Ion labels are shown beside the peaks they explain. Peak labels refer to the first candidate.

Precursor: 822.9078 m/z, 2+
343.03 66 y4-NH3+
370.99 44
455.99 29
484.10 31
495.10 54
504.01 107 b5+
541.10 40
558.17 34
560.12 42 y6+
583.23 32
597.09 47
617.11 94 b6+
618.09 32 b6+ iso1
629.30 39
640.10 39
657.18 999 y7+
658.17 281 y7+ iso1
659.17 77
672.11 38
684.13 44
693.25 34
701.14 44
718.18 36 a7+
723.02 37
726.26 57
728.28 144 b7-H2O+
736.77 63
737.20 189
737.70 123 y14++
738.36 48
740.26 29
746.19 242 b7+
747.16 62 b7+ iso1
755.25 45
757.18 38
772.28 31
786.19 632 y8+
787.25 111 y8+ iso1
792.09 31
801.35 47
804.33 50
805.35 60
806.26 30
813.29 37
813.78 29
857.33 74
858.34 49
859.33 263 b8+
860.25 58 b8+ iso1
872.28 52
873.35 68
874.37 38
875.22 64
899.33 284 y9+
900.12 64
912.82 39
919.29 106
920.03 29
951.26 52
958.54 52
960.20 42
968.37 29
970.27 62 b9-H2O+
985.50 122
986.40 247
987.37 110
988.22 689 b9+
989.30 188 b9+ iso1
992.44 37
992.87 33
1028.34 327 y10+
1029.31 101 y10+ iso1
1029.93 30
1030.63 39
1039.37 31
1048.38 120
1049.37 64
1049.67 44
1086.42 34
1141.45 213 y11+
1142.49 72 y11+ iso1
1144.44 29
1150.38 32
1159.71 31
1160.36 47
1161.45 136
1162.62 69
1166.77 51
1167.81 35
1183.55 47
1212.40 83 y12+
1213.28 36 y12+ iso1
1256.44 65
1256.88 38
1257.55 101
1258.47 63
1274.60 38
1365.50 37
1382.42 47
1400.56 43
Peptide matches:
1) GLMMAIELEPEAGGAR (prob. 0.99)
Theoretical neutral mass: 1643.8011 Da | Error: -0.0 ppm | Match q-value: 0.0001 | Order taken from the database: G1-L2, E11-R16

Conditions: Taxon: Rhizobium cf. leguminosarum. Sample conditions: material: whole cell lysate; treatment: sulfoquinovose. The peptides come from proteins digested with trypsin. Spectra were recorded on LTQ Orbitrap Elite using CID fragmentation. Fragment masses are of low resolution, good to about 0.5 m/z.